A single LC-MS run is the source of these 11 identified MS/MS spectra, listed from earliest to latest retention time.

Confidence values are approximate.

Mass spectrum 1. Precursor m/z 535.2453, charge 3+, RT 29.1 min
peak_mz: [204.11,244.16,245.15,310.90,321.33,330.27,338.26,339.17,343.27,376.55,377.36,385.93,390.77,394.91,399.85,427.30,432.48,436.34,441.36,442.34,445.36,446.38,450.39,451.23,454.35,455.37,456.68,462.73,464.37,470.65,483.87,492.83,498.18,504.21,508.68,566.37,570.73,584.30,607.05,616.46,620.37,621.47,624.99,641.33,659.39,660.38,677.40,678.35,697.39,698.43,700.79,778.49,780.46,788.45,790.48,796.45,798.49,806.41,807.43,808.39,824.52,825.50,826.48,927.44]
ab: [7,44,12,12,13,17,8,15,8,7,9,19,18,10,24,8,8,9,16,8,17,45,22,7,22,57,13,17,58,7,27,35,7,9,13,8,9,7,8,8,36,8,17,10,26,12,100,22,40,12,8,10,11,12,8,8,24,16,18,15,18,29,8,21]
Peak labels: 204.11 = y2+, 446.38 = y4+, 620.37 = y6+, 310.90 = y6++, 677.40 = y7+, 339.17 = y7++, 806.41 = y8+, 454.35 = y9++, 338.26 = b3+, 566.37 = b5+, 697.39 = b6+, 798.49 = b7+, 399.85 = b7++, 927.44 = b8+, 464.37 = b8++, 492.83 = b9++, 700.79 = b13++, 780.46 = b7-H2O+, 390.77 = b7-H2O++, 455.37 = b8-H2O++, 483.87 = b9-H2O++, 621.47 = y6+ M+1, 678.35 = y7+ M+1, 698.43 = b6+ M+1
Proposed peptide: LSHPMMTEGSSNQGK
Conf.: very strong, 99%
Alternative assignments: none found
Modified residues: none | Calculated monoisotopic mass: 1602.7130 Da | Intensity explained: 55% | Cleavages seen: 8 of 14 | Order not fixed by the main ion series: L1-H3, P4-M5, N12-Q13, G14-K15

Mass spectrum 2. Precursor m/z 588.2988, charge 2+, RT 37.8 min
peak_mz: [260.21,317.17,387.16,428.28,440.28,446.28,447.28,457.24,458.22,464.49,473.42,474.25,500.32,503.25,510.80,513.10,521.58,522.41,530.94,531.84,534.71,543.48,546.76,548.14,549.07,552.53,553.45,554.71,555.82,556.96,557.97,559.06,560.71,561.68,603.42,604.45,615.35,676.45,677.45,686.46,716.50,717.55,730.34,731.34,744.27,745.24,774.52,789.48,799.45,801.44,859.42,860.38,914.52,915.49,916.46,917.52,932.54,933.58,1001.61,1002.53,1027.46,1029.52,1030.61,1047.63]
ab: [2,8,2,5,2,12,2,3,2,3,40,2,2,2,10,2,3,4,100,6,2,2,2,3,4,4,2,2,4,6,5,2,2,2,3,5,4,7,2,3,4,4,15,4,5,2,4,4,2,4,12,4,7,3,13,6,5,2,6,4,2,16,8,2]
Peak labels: 260.21 = y2+, 317.17 = y3+, 446.28 = y4+, 676.45 = y6+, 789.48 = y7+, 473.42 = y8++, 530.94 = y9++, 387.16 = b3+, 500.32 = b4+, 730.34 = b6+, 859.42 = b7+, 916.46 = b8+, 1029.52 = b9+, 428.28 = y4-H2O+, 447.28 = y4+ M+1, 677.45 = y6+ M+1, 731.34 = b6+ M+1, 860.38 = b7+ M+1, 917.52 = b8+ M+1, 1030.61 = b9+ M+1
Proposed peptide: DDRITEEGLK
Conf.: very strong, 99%
Alternative assignments: none found
Modified residues: none | Calculated monoisotopic mass: 1174.5830 Da | Intensity explained: 64% | Cleavages seen: 8 of 9 | Order not fixed by the main ion series: T5-E6

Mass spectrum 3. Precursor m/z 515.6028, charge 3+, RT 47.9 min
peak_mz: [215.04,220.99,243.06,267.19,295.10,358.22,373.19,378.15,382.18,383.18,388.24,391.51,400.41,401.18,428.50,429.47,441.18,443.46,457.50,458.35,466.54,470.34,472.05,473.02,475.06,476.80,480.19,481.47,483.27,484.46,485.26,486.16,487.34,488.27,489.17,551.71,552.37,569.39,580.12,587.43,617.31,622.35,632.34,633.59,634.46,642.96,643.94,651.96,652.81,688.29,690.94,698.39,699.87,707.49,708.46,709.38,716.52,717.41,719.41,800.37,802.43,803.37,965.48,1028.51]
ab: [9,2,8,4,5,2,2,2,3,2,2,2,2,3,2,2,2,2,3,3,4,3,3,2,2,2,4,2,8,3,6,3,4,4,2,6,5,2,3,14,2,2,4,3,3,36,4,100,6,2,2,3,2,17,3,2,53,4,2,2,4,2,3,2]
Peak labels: 632.34 = y5+, 802.43 = y7+, 965.48 = y8+, 483.27 = y8++, 587.43 = y10++, 651.96 = y11++, 716.52 = y12++, 243.06 = b2+, 580.12 = b5+, 800.37 = b7+, 1028.51 = b9+, 642.96 = y11-H2O++, 707.49 = y12-H2O++, 215.04 = a2+, 803.37 = y7+ M+1
Proposed peptide: LEEAHYGLDEIKK
Conf.: very strong, 99%
Alternative assignments: none found
Modified residues: none | Calculated monoisotopic mass: 1543.7882 Da | Intensity explained: 66% | Cleavages seen: 8 of 12 | Order not fixed by the main ion series: A4-H5, E10-K13

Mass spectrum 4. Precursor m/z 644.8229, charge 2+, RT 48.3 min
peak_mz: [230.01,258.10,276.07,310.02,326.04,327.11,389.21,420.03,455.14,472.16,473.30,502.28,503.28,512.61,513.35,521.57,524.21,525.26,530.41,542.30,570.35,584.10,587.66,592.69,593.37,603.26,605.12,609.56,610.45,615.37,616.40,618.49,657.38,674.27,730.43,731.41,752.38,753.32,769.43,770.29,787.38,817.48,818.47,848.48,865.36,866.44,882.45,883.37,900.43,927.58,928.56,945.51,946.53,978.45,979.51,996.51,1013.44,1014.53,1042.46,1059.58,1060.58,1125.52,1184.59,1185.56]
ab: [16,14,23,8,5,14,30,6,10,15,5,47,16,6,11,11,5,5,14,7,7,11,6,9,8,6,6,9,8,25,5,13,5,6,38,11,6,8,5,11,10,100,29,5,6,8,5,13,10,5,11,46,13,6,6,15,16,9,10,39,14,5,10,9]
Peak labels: 276.07 = y2+, 389.21 = y3+, 502.28 = y4+, 615.37 = y5+, 730.43 = y6+, 817.48 = y7+, 945.51 = y8+, 1059.58 = y9+, 530.41 = y9++, 230.01 = b2+, 472.16 = b4+, 674.27 = b6+, 787.38 = b7+, 900.43 = b8+, 1013.44 = b9+, 258.10 = y2-H2O+, 927.58 = y8-H2O+, 928.56 = y8-NH3+, 1042.46 = y9-NH3+, 326.04 = b3-H2O+, 327.11 = b3-NH3+, 455.14 = b4-NH3+, 542.30 = b5-NH3+, 769.43 = b7-H2O+, 770.29 = b7-NH3+, 882.45 = b8-H2O+, 883.37 = b8-NH3+, 996.51 = b9-NH3+, 1125.52 = b10-NH3+, 503.28 = y4+ M+1, 616.40 = y5+ M+1, 731.41 = y6+ M+1, 818.47 = y7+ M+1, 946.53 = y8+ M+1, 1014.53 = b9+ M+1, 1060.58 = y9+ M+1
Proposed peptide: NDNQSDILIEK
Conf.: very strong, 99%
Alternative assignments: none found
Modified residues: none | Calculated monoisotopic mass: 1287.6307 Da | Intensity explained: 76% | Cleavages seen: 8 of 10 | Order not fixed by the main ion series: N1-D2, E10-K11

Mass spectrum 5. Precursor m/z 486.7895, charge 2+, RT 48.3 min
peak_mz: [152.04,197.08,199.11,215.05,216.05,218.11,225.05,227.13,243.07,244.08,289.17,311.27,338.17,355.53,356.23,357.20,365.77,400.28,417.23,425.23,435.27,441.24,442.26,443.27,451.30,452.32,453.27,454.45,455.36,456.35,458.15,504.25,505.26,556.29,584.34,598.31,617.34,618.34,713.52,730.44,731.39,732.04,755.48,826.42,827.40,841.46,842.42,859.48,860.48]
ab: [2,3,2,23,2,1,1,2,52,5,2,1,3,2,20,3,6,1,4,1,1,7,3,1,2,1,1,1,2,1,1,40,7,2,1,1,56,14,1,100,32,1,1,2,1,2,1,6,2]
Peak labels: 417.23 = y4+, 504.25 = y5+, 617.34 = y6+, 730.44 = y7+, 365.77 = y7++, 859.48 = y8+, 243.07 = b2+, 356.23 = b3+, 826.42 = b8+, 841.46 = y8-H2O+, 338.17 = b3-H2O+, 215.05 = a2+, 441.24 = a4+, 357.20 = b3+ M+1, 505.26 = y5+ M+1, 618.34 = y6+ M+1, 731.39 = y7+ M+1, 827.40 = b8+ M+1, 860.48 = y8+ M+1
Proposed peptide: LEIISQAAK
Conf.: very strong, 99%
Alternative assignments: none found
Modified residues: none | Calculated monoisotopic mass: 971.5651 Da | Intensity explained: 89% | Cleavages seen: 6 of 8 | Order not fixed by the main ion series: Q6-A8

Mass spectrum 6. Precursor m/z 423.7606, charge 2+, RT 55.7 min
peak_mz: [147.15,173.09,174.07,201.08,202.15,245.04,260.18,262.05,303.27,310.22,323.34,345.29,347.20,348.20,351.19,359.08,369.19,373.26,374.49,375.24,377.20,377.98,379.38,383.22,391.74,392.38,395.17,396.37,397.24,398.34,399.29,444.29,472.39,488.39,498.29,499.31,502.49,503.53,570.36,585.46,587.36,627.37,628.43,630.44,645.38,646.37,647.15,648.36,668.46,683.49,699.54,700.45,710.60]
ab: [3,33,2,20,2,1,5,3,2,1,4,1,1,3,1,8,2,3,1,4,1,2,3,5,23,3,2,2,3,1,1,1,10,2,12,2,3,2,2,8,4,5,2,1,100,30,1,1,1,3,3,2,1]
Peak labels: 147.15 = y1+, 260.18 = y2+, 472.39 = y4+, 585.46 = y5+, 699.54 = y6+, 262.05 = b2+, 375.24 = b3+, 587.36 = b5+, 700.45 = b6+, 570.36 = b5-NH3+, 683.49 = b6-NH3+
Proposed peptide: M[Oxidation]NILVIK
Conf.: strong, 90%
Alternative assignments: none found
Modified residues: oxidation on M1 | Calculated monoisotopic mass: 845.5045 Da | Intensity explained: 14% | Cleavages seen: 5 of 6 | Order not fixed by the main ion series: L4-V5

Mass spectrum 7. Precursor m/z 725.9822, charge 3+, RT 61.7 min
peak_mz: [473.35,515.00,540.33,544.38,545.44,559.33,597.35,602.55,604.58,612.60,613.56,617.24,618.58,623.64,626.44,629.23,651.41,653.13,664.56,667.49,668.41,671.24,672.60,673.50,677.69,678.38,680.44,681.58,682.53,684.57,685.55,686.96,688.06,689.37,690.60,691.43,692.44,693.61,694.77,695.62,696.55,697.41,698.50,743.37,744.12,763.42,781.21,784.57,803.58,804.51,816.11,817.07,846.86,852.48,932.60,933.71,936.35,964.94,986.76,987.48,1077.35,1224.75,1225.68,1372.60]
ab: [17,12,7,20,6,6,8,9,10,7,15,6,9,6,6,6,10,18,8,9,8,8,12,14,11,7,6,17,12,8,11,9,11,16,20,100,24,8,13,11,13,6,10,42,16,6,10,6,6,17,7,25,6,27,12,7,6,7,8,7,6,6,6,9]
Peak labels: 473.35 = y5+, 544.38 = y6+, 691.43 = y7+, 804.51 = y8+, 932.60 = y9+, 1372.60 = b11+, 686.96 = b11++, 743.37 = b12++, 817.07 = b13++, 852.48 = b14++, 936.35 = b16++, 673.50 = y13-H2O++ or y7-H2O+, 545.44 = y6+ M+1, 692.44 = y7+ M+1, 933.71 = y9+ M+1
Proposed peptide: YEAC[Carbamidomethyl]EC[Carbamidomethyl]NTSEQIFAPATGK
Conf.: strong, 90%
Alternative assignments: none found
Modified residues: carbamidomethylation on C4 and carbamidomethylation on C6 | Calculated monoisotopic mass: 2174.9249 Da | Intensity explained: 42% | Cleavages seen: 6 of 18 | Order not fixed by the main ion series: Y1-E10, P15-A16, T17-K19

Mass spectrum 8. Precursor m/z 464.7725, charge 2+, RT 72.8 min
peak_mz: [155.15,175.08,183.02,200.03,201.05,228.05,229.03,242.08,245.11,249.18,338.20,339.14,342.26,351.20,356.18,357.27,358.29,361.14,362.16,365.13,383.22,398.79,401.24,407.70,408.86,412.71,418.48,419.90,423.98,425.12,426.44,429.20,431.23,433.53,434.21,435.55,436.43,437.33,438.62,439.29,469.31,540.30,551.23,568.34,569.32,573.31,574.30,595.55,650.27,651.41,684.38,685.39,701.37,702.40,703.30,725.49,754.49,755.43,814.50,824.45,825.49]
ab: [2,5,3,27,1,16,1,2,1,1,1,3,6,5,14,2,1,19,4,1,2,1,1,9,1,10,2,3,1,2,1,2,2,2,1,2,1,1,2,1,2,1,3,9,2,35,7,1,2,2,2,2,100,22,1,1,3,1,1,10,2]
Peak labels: 175.08 = y1+, 361.14 = y2+, 573.31 = y4+, 701.37 = y5+, 351.20 = y5++, 407.70 = y6++, 228.05 = b2+, 356.18 = b3+, 469.31 = b4+, 568.34 = b5+, 754.49 = b6+, 684.38 = y5-NH3+, 339.14 = b3-NH3+, 551.23 = b5-NH3+, 200.03 = a2+, 357.27 = b3+ M+1, 362.16 = y2+ M+1, 569.32 = b5+ M+1, 574.30 = y4+ M+1, 702.40 = y5+ M+1, 755.43 = b6+ M+1
Proposed peptide: NIQLVWR
Conf.: very strong, 99%
Alternative assignments: none found
Modified residues: none | Calculated monoisotopic mass: 927.5290 Da | Intensity explained: 77% | Cleavages seen: 6 of 6 | Order not fixed by the main ion series: none

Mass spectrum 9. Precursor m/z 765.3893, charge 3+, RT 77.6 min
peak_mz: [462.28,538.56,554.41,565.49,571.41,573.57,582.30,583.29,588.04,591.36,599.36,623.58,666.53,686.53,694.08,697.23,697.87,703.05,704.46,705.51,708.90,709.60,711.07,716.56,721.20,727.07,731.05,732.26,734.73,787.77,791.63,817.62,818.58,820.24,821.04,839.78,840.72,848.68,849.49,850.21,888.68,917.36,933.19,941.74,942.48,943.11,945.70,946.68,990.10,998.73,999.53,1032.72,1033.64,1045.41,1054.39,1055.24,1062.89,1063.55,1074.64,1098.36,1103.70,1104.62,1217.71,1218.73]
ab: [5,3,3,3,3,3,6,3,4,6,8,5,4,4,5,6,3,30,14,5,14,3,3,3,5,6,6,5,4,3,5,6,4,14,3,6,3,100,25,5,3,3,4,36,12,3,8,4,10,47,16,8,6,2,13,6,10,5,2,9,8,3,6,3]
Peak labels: 462.28 = y4+, 591.36 = y5+, 704.46 = y6+, 817.62 = y7+, 888.68 = y8+, 945.70 = y9+, 1032.72 = y10+, 1103.70 = y11+, 1217.71 = y12+, 791.63 = y16++, 820.24 = y17++, 848.68 = y18++, 941.74 = y19++, 998.73 = y20++, 1062.89 = y21++, 708.90 = y21+++, 1098.36 = y22++, 599.36 = b5+, 1074.64 = b22++, 705.51 = y6+ M+1, 818.58 = y7+ M+1, 946.68 = y9+ M+1, 1033.64 = y10+ M+1, 1104.62 = y11+ M+1, 1218.73 = y12+ M+1
Proposed peptide: VAQNWGGGGHLNASGAIIESLDK
Conf.: very strong, 99%
Alternative assignments: none found
Modified residues: none | Calculated monoisotopic mass: 2293.1451 Da | Intensity explained: 58% | Cleavages seen: 17 of 22 | Order not fixed by the main ion series: G8-L11, S20-D22

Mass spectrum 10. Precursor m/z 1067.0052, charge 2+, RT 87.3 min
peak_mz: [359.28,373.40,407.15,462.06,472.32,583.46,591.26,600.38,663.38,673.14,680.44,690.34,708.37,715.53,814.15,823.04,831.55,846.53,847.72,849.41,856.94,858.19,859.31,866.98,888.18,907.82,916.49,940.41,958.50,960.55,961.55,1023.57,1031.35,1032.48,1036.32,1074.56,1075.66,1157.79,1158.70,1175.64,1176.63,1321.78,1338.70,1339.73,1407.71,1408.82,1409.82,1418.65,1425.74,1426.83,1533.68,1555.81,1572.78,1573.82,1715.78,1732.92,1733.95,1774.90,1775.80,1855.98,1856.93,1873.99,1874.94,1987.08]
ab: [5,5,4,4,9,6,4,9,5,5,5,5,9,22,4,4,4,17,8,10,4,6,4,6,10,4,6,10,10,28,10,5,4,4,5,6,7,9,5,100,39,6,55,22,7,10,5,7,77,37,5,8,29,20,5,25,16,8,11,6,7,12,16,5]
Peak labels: 359.28 = y3+, 472.32 = y4+, 600.38 = y5+, 715.53 = y6+, 846.53 = y7+, 960.55 = y8+, 1074.56 = y9+, 1175.64 = y10+, 1338.70 = y11+, 1425.74 = y12+, 1572.78 = y13+, 1732.92 = y14+, 866.98 = y14++, 916.49 = y15++, 708.37 = b6+, 958.50 = b8+, 1418.65 = b12+, 1533.68 = b13+, 1774.90 = b15+, 1873.99 = b16+, 1987.08 = b17+, 583.46 = y5-NH3+, 1321.78 = y11-NH3+, 1407.71 = y12-H2O+, 1555.81 = y13-NH3+, 1715.78 = y14-NH3+, 690.34 = b6-H2O+, 940.41 = b8-H2O+, 1855.98 = b16-H2O+, 680.44 = a6+, 847.72 = y7+ M+1, 961.55 = y8+ M+1, 1176.63 = y10+ M+1, 1339.73 = y11+ M+1, 1426.83 = y12+ M+1, 1573.82 = y13+ M+1, 1733.95 = y14+ M+1, 1775.80 = b15+ M+1, 1874.94 = b16+ M+1
Proposed peptide: VSDVC[Carbamidomethyl]FSYTNNMDQLVLK
Conf.: very strong, 99%
Alternative assignments: none found
Modified residues: carbamidomethylation on C5 | Calculated monoisotopic mass: 2131.9918 Da | Intensity explained: 83% | Cleavages seen: 15 of 17 | Order not fixed by the main ion series: V1-D3

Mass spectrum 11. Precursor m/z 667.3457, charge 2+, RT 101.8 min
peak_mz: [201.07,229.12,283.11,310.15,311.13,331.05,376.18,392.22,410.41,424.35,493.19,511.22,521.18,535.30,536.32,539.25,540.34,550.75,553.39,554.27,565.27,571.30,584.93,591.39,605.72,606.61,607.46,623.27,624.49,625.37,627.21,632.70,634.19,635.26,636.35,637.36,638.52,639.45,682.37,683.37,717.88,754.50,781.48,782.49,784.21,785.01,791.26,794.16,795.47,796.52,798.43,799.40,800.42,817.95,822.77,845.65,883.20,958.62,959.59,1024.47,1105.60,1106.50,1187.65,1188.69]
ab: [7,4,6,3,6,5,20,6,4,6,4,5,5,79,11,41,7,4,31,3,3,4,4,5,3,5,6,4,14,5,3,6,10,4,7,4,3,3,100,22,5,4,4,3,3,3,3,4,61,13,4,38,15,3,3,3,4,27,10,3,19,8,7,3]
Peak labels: 310.15 = y2+, 535.30 = y4+, 682.37 = y5+, 795.47 = y6+, 958.62 = y7+, 1105.60 = y8+, 553.39 = y8++, 229.12 = b2+, 376.18 = b3+, 539.25 = b4+, 799.40 = b6+, 1024.47 = b8+, 1187.65 = b9+, 521.18 = b4-H2O+, 634.19 = b5-H2O+, 781.48 = b6-H2O+, 201.07 = a2+, 511.22 = a4+, 536.32 = y4+ M+1, 540.34 = b4+ M+1, 635.26 = b5-H2O+ M+1, 683.37 = y5+ M+1, 782.49 = b6-H2O+ M+1, 796.52 = y6+ M+1, 800.42 = b6+ M+1, 959.59 = y7+ M+1, 1106.50 = y8+ M+1, 1188.69 = b9+ M+1
Proposed peptide: DIFYLFPQYK
Conf.: very strong, 99%
Alternative assignments: none found
Modified residues: none | Calculated monoisotopic mass: 1332.6754 Da | Intensity explained: 78% | Cleavages seen: 7 of 9 | Order not fixed by the main ion series: D1-I2, P7-Q8

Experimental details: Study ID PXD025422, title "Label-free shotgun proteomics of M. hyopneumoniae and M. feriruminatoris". Species in the dataset: Mesomycoplasma hyopneumoniae 232 and Mycoplasma feriruminatoris. Washed cell pellets lysed in urea or SDS (FASP) buffer, reduced, alkylated, digested with Lys-C then trypsin, C18 desalted; nanoLC C18 120 min gradient on LTQ-Orbitrap Velos Pro, positive DDA top-20 CID. Sample conditions: strain: 232; material: cells; medium: Hayflick medium without glucose with 0.5% sodium pyruvate; time: 48 h growth. Proteolysis: trypsin. Instrument: LTQ Orbitrap Velos; fragmentation: CID. Fragment m/z values are accurate only to about 0.5.